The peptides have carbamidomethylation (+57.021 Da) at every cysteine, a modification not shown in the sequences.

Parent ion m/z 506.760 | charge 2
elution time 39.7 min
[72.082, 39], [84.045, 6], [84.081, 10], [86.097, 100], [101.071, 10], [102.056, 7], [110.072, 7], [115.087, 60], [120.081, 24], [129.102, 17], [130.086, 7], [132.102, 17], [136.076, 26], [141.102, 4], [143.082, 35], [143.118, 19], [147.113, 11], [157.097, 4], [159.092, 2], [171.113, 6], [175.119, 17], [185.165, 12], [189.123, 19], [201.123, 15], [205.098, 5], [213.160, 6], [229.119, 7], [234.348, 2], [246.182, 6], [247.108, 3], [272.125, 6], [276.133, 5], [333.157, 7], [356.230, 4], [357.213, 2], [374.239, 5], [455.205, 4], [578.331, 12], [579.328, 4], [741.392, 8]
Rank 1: [+43.0058]-VEYGFQVK (99%)
Molecular formula: C47H69N11O14
Theoretical neutral mass: 1011.5025 Da
Observed mass: 1011.505 Da
Peak annotations: {"immonium V": 72.082, "immonium E-H2O": 84.045, "immonium K-NH3": 84.081, "immonium Q": 101.071, "immonium E": 102.056, "a1+": 115.087, "immonium F": 120.081, "y1-H2O+": 129.102, "y1-NH3+": 130.086, "immonium Y": 136.076, "b1+": 143.082, "y1+": 147.113, "int GF": 205.098, "y2+": 246.182, "b2+": 272.125, "int FQ": 276.133, "int GFQ": 333.157, "y3-H2O+": 356.230, "y3-NH3+": 357.213, "y3+": 374.239, "y5+": 578.331, "y6+": 741.392}

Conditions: Species sampled: Homo sapiens. Sample conditions: material: lung tissue; clinical group: lung squamous cell carcinoma tumor; method: label-free LC-MS/MS, Q Exactive, basic reversed-phase fractionation; fraction: bRPLC fraction 10. The proteins had been digested by trypsin. The method of fragmentation was HCD.